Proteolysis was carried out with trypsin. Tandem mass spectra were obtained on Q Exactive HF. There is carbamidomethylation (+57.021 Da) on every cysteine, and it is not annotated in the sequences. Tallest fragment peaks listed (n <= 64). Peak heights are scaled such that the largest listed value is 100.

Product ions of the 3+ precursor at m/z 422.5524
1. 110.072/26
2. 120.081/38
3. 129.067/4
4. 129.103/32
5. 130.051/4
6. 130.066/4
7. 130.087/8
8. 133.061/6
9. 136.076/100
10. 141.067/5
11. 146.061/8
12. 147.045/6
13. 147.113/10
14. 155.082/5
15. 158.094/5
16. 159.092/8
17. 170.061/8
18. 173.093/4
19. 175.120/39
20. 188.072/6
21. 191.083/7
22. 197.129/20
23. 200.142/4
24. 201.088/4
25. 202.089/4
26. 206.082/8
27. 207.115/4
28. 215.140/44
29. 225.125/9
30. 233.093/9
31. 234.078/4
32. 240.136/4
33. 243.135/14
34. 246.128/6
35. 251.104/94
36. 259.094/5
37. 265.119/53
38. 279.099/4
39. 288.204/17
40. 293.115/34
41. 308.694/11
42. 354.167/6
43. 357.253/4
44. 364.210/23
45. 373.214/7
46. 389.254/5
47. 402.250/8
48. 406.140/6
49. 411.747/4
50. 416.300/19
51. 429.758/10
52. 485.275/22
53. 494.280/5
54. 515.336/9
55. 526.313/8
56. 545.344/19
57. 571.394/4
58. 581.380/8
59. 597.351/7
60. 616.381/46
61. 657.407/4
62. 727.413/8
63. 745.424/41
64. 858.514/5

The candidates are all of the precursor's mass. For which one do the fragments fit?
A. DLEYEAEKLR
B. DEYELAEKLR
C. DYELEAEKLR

C = DYELEAEKLR.

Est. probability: 0.99
Peaks accounted for: 136.08 [Imm-Y], 158.09 [y1-NH3], 173.09 [int(EA-CO)], 175.12 [y1], 200.14 [y3-NH3++], 201.09 [int(EA)], 215.14 [int(EL-CO)], 225.13 [int(EL-H2O)], 243.14 [int(EL)], 251.10 [a2], 265.12 [int(YE-CO)], 279.10 [b2], 288.20 [y2], 293.12 [int(YE)], 308.69 [y5++], 364.21 [y6-H2O++], 373.21 [y6++], 416.30 [y3], 429.76 [y7++], 485.28 [y8-H2O++], 494.28 [y8++], 545.34 [y4], 616.38 [y5], 727.41 [y6-H2O], 745.42 [y6], 858.51 [y7]